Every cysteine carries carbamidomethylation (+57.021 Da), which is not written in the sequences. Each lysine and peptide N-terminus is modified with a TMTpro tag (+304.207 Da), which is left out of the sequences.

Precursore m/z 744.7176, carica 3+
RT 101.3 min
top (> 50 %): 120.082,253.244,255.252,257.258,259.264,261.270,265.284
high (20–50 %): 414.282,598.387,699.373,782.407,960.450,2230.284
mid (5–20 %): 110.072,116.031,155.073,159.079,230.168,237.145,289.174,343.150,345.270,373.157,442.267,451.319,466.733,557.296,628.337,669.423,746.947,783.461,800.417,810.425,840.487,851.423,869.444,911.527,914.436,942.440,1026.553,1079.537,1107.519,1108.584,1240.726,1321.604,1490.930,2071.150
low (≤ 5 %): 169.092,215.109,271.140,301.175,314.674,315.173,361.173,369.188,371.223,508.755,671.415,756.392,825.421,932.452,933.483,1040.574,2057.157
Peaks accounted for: y1 +K at 451.319; y2 +F at 598.387; y3 +A at 669.423; y4 +N at 783.461; y5 +G at 840.487; y6 +A at 911.527; y7 +D at 1026.553; b1 +H at 442.267; b2 +D at 557.296; b3 +A at 628.337; b3(2+) at 314.674; b4 +A at 699.373; b5 +T at 800.417; b6 +C at 960.450; b7 +F at 1107.519; b9 +VD at 1321.604; y8-NH3 at 1108.584; b5-H2O at 782.407; b6-H2O at 942.440; a1 at 414.282; a6 at 932.452; imm(H) at 110.072; imm(F) at 120.082
Putative IDs:
  HDAATCFVDAGNAFK (confident, 99%)
Elemental formula: C86[13C]14H152N22[15N]4O29S | Theoretical neutral mass: 2231.1290 Da | Mass error: +0.9 ppm | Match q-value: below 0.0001 | Organism: Cricetulus griseus | Precursor neutral mass: 2231.131 Da | Residues whose order the peaks leave open: none

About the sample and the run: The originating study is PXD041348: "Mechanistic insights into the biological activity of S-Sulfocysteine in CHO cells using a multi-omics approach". This sample is of Cricetulus griseus origin. Sample conditions: run type: fraction series; strain: CHO-K1 GS; material: cells; extract: tryptic peptides, high pH reversed-phase fraction; fraction: fraction 3. Enzyme used for proteolysis: trypsin. Mass spectrometer: timsTOF Pro.